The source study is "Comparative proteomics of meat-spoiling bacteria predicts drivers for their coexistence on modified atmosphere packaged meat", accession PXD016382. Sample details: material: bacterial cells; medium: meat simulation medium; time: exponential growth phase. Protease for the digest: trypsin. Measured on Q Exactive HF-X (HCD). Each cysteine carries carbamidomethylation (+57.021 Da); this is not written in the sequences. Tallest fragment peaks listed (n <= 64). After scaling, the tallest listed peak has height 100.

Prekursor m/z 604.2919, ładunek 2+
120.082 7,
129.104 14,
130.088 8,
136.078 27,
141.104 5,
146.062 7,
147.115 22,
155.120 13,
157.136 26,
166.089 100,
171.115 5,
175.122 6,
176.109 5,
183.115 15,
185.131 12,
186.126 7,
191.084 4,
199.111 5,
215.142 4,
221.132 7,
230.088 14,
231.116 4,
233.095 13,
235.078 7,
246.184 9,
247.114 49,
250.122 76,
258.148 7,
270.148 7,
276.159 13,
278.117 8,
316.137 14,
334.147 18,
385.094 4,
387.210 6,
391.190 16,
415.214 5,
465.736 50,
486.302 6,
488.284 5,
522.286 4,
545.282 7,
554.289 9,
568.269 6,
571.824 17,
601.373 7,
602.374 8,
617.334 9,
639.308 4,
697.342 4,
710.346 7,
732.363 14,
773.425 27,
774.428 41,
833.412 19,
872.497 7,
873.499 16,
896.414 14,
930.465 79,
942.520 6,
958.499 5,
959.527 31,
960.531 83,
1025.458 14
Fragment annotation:
175.122 y1+ +R
617.334 y5+
732.363 y6+ +D
833.412 y7+ +T
930.465 y8+ +P
465.736 y8++
278.117 b2+ +NY
250.122 a2+
136.078 immonium Y
Candidates:
  NYPTDEEAIR (prob. 0.99)
Molecular formula: C51H78N14O20; Theoretical neutral mass: 1206.5517 Da; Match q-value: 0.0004; Taxon: Carnobacterium maltaromaticum; Precursor neutral mass: 1206.569 Da
Probably co-isolated: VM[Oxidation]SVGDNQLVK (2+, m/z 603.32): y1+ 147.115, y2+ 246.184, b2+ 247.114, b3+ 334.147, y5+ 601.373, y7+ 773.425, y8+ 872.497, y9+ 959.527